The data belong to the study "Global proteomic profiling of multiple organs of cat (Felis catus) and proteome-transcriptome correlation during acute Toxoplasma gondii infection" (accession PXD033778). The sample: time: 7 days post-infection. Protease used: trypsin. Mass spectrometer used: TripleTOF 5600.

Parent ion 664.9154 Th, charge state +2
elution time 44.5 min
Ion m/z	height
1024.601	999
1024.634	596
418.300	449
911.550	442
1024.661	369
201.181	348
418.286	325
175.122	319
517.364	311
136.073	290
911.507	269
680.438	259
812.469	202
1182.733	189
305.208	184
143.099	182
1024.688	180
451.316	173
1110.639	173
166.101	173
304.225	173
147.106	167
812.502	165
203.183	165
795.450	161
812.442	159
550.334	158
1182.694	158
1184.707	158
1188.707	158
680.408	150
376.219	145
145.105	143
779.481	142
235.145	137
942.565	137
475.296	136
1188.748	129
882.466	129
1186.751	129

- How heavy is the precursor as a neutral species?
  A neutral mass of 1327.816 Da follows from (m/z − 1.00728) × 2.

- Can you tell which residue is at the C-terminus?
  Arginine, symbol R.

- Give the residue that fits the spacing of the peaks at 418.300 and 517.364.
  That is a gap of 99.064, so it matches valine (V) (residue mass 99.068).

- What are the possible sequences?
  [iTRAQ8plex]-LVYVYLVR
Probability: 99%

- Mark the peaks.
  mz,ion
136.07,imm. Y
175.12,y1
418.30,b1
475.30,int VYLV
517.36,b2
550.33,y4
680.44,b3
795.45,y6-17
812.47,y6
911.55,y7
942.57,b5

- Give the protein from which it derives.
  AP-3 complex subunit beta (AP3B2, A0ABI8A451), residues 166 to 173; number of other genes with the same peptide: 1.

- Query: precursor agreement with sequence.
  Theoretical m/z = 664.9158, thus error = -0.6 ppm.

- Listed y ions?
  y1, y4, y6 and y7.

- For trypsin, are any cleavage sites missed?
  It has none.